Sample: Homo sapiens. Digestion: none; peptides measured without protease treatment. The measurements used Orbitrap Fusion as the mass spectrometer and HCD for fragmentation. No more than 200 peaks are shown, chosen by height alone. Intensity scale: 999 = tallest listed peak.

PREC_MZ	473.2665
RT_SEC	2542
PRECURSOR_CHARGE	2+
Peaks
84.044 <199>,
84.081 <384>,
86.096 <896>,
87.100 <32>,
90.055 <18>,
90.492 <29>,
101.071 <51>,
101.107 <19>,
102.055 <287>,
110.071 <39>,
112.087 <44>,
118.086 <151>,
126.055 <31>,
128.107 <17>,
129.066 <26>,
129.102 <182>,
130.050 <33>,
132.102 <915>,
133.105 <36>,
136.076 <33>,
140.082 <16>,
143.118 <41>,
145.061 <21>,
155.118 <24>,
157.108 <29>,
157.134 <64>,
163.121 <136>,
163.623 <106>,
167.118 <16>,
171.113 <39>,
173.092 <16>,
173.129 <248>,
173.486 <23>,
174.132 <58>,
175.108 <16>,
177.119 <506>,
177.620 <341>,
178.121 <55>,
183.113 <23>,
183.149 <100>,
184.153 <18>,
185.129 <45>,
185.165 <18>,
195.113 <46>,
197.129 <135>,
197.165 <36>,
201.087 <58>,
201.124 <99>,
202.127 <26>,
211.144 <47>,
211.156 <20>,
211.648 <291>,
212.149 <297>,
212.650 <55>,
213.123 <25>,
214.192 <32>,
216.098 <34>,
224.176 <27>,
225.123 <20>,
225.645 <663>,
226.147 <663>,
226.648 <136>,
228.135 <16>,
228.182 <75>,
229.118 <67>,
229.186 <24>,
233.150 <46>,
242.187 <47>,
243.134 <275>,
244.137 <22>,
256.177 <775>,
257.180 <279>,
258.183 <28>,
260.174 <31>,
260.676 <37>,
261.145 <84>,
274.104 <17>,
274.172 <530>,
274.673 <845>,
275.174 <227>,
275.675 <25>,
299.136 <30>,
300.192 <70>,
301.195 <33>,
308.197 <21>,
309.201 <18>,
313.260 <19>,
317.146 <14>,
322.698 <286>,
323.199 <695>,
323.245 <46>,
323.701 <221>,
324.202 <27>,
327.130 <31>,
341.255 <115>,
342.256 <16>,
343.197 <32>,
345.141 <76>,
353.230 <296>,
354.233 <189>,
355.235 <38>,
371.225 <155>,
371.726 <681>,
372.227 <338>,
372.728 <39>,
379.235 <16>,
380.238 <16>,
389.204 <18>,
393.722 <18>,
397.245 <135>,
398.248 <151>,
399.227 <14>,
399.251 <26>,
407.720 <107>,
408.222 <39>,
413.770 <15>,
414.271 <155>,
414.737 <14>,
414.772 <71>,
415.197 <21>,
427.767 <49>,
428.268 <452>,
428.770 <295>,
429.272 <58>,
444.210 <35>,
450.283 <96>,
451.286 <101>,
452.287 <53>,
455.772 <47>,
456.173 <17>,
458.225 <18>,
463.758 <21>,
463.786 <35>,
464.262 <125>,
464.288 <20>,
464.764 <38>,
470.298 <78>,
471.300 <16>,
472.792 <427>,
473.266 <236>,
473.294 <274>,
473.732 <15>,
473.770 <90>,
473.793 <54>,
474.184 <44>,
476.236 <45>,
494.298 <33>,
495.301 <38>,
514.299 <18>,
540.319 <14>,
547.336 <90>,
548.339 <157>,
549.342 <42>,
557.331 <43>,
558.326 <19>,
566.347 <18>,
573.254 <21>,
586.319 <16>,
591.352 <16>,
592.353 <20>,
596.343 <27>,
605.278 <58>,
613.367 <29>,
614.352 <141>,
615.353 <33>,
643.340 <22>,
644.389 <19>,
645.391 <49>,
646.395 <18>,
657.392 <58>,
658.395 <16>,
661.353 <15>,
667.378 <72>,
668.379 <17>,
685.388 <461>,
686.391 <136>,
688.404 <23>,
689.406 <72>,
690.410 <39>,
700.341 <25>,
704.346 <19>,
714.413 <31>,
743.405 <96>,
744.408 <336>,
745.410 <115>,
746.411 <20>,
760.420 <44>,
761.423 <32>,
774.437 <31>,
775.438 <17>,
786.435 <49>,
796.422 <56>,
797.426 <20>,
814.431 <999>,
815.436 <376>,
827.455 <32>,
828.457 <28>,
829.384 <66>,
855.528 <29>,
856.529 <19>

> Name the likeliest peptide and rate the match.
KLVESGAEL - 0.99

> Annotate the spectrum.
84.044: E-H2O immonium
84.081: K-NH3 immonium
86.096: L/I immonium
87.100: L/I immonium M+1
101.107: a1
102.055: E immonium
132.102: y1
133.105: y1 M+1
214.192: a2
216.098: internal-SGA
224.176: b2-H2O
242.187: b2
243.134: y2-H2O
244.137: y2-H2O M+1
261.145: y2
274.104: internal-ESG
313.260: a3
323.245: b3-H2O
341.255: b3
342.256: b3 M+1
343.197: b7 2+
345.141: internal-ESGA
389.204: y4
407.720: b8 2+
408.222: b8 2+ M+1
458.225: y5-H2O
464.262: p-H2O 2+
464.764: p-H2O 2+ M+1
470.298: b4
471.300: b4 M+1
473.266: p 2+
473.770: p 2+ M+1
476.236: y5
557.331: b5
596.343: b6-H2O
605.278: y6
614.352: b6
615.353: b6 M+1
657.392: a7
658.395: a7 M+1
667.378: b7-H2O
668.379: b7-H2O M+1
685.388: b7
686.391: b7 M+1
704.346: y7
786.435: a8
796.422: b8-H2O
797.426: b8-H2O M+1
814.431: b8
815.436: b8 M+1
Probable co-eluting peptide: RVPPPPPIA, 2+, precursor 472.29. Ions: y1 90.055, b2 256.177, y3 300.192, b3 353.230, y4 397.245, b4 450.283, y5 494.298, b5 547.336, y6 591.352, b6 644.389, y7 688.404